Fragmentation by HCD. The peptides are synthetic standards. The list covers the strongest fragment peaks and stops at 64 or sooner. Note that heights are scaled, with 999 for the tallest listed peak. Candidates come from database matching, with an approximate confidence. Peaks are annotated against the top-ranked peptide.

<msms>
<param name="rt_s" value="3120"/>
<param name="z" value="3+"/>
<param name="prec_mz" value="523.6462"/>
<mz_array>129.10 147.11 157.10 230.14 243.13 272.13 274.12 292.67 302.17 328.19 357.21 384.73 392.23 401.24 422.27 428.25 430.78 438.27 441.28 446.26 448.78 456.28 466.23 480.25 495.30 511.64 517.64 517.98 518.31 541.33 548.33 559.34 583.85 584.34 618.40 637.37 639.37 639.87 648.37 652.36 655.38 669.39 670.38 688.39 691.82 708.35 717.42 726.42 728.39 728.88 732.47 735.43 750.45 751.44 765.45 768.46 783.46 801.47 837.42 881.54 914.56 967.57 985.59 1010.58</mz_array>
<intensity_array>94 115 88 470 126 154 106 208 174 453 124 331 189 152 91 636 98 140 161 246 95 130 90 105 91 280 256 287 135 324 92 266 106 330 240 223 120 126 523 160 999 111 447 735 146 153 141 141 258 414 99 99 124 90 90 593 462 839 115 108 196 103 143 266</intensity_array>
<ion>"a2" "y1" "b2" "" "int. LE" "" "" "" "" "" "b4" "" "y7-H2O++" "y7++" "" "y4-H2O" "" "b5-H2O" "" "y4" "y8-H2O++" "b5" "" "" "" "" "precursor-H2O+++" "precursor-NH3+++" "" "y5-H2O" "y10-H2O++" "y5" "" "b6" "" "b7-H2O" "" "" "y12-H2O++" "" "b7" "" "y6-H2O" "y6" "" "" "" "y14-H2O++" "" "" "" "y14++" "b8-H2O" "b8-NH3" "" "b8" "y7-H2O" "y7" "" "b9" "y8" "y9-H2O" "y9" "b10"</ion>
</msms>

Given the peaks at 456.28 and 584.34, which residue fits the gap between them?
Subtraction gives 128.06, which matches the residue mass of glutamine (Q) (128.06).

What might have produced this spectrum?
VGVTVQALLELPTTK
Confidence: 99%
Runners-up: none

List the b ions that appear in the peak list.
b2, b4, b5, b6, b7, b8, b9 and b10.